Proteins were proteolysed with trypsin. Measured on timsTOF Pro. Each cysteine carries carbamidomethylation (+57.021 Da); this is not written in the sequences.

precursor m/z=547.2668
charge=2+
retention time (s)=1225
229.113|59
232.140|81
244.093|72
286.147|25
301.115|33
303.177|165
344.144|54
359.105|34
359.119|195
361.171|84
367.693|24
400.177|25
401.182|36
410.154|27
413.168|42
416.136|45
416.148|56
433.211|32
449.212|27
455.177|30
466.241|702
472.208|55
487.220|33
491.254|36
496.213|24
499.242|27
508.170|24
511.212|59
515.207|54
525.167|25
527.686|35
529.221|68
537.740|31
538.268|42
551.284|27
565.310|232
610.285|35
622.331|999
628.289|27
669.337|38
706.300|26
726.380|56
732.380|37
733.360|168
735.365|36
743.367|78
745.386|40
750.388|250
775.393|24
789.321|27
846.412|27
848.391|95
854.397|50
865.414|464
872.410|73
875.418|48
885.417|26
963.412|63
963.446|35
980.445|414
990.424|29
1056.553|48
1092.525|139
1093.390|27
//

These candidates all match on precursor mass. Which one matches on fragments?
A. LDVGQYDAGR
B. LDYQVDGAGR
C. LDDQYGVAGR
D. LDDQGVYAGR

Answer: D, LDDQGVYAGR. Compare the matched b and y ions: 5 for A, 5 for B, 9 for C and 13 for D.

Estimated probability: 99%
Peaks accounted for: 232.14 is y2; 303.18 is y3; 466.24 is y4; 565.31 is y5; 622.33 is y6; 750.39 is y7; 865.41 is y8; 433.21 is y8++; 980.45 is y9; 344.14 is b3; 472.21 is b4; 529.22 is b5; 628.29 is b6; 286.15 is y3-NH3; 449.21 is y4-NH3; 733.36 is y7-NH3; 848.39 is y8-NH3; 963.41 is y9-NH3; 455.18 is b4-NH3; 511.21 is b5-H2O; 610.29 is b6-H2O; 538.27 is precursor-H2O++; 244.09 is int. DQ; 301.12 is int. DQG; 359.12 is int. DDQ